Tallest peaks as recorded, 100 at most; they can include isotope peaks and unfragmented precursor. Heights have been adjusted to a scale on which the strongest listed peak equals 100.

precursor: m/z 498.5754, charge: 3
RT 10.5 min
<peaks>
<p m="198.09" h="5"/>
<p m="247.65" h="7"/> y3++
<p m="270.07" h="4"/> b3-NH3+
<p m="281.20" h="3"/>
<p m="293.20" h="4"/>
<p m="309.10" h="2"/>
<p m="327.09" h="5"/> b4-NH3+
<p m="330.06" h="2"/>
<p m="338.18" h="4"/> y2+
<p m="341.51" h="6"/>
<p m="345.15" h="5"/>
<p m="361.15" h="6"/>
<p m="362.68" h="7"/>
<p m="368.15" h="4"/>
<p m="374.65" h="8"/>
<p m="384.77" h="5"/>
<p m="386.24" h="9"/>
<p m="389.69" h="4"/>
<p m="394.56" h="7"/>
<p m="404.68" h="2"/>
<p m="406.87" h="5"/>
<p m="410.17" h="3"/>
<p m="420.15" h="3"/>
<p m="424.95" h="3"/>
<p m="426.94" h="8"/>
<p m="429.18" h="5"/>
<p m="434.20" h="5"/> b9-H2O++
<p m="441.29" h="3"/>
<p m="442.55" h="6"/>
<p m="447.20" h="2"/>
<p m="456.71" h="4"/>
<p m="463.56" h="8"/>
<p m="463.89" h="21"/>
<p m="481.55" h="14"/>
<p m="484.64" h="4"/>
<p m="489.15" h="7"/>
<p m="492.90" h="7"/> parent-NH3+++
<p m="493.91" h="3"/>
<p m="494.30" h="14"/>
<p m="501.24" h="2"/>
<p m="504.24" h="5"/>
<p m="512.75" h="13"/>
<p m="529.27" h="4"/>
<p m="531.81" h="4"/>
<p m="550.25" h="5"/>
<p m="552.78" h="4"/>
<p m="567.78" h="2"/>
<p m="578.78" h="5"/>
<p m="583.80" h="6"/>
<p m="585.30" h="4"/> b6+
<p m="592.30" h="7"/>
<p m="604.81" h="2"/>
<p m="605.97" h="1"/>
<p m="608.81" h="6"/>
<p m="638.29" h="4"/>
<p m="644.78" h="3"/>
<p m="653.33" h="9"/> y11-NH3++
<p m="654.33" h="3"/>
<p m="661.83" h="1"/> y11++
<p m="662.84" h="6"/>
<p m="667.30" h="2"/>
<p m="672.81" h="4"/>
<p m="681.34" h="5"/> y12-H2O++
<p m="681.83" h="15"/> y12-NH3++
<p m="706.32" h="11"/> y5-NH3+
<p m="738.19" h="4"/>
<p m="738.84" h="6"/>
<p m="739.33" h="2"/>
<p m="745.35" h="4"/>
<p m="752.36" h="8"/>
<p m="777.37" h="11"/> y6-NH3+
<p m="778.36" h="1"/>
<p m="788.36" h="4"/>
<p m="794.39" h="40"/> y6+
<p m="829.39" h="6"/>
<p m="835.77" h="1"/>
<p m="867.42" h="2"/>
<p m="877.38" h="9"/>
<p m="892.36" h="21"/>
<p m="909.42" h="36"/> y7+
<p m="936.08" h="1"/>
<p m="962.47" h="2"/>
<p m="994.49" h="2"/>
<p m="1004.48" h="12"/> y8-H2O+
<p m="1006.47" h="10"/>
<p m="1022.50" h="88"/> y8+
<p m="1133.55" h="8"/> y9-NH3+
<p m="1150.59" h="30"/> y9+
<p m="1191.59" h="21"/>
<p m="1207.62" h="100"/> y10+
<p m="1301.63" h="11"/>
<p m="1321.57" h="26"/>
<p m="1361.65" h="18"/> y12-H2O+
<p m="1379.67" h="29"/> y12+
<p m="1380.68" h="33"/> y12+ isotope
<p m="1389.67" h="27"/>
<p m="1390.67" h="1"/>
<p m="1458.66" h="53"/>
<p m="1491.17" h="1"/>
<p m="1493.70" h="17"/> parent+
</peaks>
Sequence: NGDGKIDANDRYR
Certainty: firm
Runners-up: n/a
PTMs: none
Calculated monoisotopic mass: 1492.7019 Da
Error: +1.7 ppm
Matched intensity: 50%
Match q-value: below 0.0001
Protein: SusC-like TonB-dependent receptor (Fjoh_1405, A5FK31)
Species: Flavobacterium johnsoniae
Order not shown by the fragments: A8-D10, Y12-R13

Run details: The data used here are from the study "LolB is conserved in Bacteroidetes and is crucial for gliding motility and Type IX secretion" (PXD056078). Organism of origin: Flavobacterium johnsoniae. Peptides were produced with trypsin as the protease. What were the spectra measured on? timsTOF Pro.